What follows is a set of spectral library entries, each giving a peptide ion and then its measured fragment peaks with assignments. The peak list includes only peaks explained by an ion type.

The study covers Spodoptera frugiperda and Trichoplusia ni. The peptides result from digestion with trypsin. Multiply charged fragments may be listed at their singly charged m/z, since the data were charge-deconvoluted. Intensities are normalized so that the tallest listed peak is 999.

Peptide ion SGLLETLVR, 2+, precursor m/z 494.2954
143.118 14 int(GL-CO)
145.060 60 b2
171.113 11 int(GL)
175.119 94 y1
199.180 80 int(LL-CO)
215.139 48 int(TL)
227.175 22 int(LL)
230.150 11 a3
243.135 51 int(LE)
257.162 23 y2-NH3
258.145 375 b3
274.187 20 y2
371.229 20 b4
387.272 51 y3
471.294 15 y4-NH3
488.319 444 y4
599.352 94 y5-H2O
617.363 999 y5
712.439 15 y6-H2O
730.445 915 y6
843.534 60 y7
900.549 23 y8
Confidence: high

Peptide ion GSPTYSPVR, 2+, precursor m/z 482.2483
136.076 24 Imm-Y
145.061 51 b2
171.113 175 int(PT-CO)
175.119 58 y1
181.097 54 int(PT-H2O)
199.108 163 int(PT)
224.104 28 b3-H2O
325.151 19 b4-H2O
344.160 39 int(PTY-H2O)
354.214 41 y3-NH3
362.173 13 int(PTY)
371.240 114 y3
441.245 20 y4-NH3
449.202 17 int(SPTY)
458.273 341 y4
488.217 10 b5-H2O
603.324 14 y5-H2O
621.336 843 y5
704.372 85 y6-H2O
722.384 867 y6
801.424 140 y7-H2O
819.437 999 y7
Confidence: high

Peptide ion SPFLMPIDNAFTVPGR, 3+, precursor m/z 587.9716
120.081 415 Imm-F
175.119 40 y1
183.149 43 int(PI-CO)
211.143 38 int(PI)
233.167 26 int(FL-CO)
245.129 49 int(PF)
261.162 27 int(FL)
312.166 206 y3-NH3
326.173 113 int(PID)
329.193 608 y3
332.163 115 b3
358.213 27 int(PFL)
428.262 246 y4
440.213 50 int(PIDN)
445.245 235 b4
511.249 47 int(PIDNA)
529.310 999 y5
548.287 34 a5
558.280 66 b5-H2O
576.287 381 b5
676.378 710 y6
747.413 42 y7
786.425 86 b7
901.451 159 b8
959.456 36 y9-NH3
976.478 84 y9
1015.495 118 b9
1086.531 80 b10
Confidence: high